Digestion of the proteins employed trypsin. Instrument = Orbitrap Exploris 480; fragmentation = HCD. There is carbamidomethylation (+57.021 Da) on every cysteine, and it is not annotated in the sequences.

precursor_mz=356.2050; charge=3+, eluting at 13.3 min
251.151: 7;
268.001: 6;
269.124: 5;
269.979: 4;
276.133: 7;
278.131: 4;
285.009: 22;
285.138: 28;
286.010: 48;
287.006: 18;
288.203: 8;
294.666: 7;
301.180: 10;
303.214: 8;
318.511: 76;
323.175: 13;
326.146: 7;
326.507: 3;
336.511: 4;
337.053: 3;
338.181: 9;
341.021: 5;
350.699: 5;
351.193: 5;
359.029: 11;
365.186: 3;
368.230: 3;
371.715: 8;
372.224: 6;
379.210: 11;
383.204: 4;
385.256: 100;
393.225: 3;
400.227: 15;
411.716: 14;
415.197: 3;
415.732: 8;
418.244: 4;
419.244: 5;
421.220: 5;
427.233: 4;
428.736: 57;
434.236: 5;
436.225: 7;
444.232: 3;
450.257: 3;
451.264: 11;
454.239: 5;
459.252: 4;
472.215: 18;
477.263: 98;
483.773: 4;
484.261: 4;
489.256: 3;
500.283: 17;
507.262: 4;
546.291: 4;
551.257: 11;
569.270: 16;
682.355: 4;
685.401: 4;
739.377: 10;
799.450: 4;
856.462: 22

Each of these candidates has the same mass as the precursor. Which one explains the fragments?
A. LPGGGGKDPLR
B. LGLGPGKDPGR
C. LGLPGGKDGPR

Answer: A

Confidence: 99%
Ion assignments: 288.203 = y2; 385.256 = y3; 500.283 = y4; 685.401 = y6; 371.715 = y7(2+); 799.450 = y8; 400.227 = y8(2+); 856.462 = y9; 428.736 = y9(2+); 477.263 = y10(2+); 318.511 = y10(3+); 682.355 = b8; 368.230 = y3-NH3; 421.220 = b6-H2O; 269.124 = internal PGGG; 326.146 = internal PGGGG; 454.239 = internal PGGGGK